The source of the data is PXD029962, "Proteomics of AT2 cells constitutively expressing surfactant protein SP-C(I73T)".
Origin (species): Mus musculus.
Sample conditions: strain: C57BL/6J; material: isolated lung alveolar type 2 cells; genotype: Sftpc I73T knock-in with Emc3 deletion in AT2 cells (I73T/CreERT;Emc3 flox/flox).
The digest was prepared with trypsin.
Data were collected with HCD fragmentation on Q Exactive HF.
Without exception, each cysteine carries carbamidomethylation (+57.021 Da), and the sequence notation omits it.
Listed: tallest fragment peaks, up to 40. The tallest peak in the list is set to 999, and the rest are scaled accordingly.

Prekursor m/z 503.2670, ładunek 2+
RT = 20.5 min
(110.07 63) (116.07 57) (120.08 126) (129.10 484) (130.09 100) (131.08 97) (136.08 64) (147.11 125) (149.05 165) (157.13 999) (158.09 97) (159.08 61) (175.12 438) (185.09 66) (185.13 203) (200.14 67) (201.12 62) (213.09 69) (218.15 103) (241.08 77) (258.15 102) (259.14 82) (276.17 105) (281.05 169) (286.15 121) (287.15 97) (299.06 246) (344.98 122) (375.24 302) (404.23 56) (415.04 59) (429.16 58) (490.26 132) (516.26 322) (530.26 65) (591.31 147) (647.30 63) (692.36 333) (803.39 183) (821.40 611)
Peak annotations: 175.12: y1; 276.17: y2; 375.24: y3; 490.26: y4; 591.31: y5; 692.36: y6; 821.40: y7; 185.13: b2; 158.09: y1-17; 259.14: y2-17; 287.15: y5-18^2; 803.39: y7-18; 157.13: a2; 201.12: int VT
Possible peptides: {"AIETTDVTR": "very high"}
Molecular formula: C41H72N12O17
Bonds covered: 7 of 8
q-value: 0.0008
Organism: Mus musculus
Measured neutral mass: 1004.519 Da